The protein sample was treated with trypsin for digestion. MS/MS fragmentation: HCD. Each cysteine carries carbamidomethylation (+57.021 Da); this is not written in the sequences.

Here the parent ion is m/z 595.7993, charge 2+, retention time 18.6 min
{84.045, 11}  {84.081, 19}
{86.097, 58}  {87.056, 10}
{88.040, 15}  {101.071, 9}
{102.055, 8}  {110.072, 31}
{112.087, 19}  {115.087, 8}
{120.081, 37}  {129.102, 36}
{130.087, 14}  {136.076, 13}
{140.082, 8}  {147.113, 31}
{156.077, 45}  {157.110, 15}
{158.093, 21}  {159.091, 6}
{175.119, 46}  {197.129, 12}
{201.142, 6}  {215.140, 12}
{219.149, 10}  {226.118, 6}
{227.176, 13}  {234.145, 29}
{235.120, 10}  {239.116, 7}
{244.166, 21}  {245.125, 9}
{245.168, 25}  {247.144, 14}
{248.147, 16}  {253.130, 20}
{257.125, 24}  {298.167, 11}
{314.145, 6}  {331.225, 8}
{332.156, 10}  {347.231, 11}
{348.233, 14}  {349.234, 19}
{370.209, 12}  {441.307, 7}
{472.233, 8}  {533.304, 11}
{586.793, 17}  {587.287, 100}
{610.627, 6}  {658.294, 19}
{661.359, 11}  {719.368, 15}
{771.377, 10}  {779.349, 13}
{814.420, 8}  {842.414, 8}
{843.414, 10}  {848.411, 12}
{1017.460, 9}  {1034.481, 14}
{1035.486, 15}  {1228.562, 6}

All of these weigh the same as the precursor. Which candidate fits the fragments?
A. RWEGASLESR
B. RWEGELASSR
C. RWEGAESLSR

B. b and y ions matched in the spectrum: 5 for A, 9 for B and 5 for C.

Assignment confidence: secure, 99%
Peak labels: 84.045: imm E-H2O; 86.097: imm L/I; 102.055: imm E; 112.087: imm R-NH3; 157.110: y1-H2O; 158.093: y1-NH3; 159.091: imm W; 175.119: y1; 245.125: y2-NH3; 332.156: y3-NH3; 472.233: b3; 533.304: y5; 586.793: precursor-H2O++; 587.287: precursor-NH3++; 658.294: b5; 719.368: y7; 771.377: b6; 814.420: a7; 842.414: b7; 848.411: y8; 1017.460: y9-NH3; 1034.481: y9; 1035.486: y9 isotope